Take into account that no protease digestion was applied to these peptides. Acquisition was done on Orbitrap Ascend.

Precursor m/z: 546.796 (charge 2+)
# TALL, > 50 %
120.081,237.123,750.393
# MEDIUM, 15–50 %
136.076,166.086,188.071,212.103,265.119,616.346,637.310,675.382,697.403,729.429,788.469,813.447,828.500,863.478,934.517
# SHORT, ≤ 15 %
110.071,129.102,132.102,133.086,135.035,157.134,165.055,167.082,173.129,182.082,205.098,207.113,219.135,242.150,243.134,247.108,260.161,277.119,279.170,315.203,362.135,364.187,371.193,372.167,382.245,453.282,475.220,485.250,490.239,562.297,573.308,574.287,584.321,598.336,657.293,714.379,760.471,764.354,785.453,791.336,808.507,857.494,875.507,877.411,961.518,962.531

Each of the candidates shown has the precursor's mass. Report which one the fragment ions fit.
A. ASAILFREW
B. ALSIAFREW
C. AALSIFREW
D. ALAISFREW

ASAILFREW, option A. How many b and y ions match? 6 for A, 3 for B, 4 for C and 3 for D.

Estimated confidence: 99%
Identified fragments:
ion	m/z
imm F	120.081
y1	205.098
b3-H2O	212.103
y3	490.239
y4	637.310
y5	750.393
y6	863.478
y7	934.517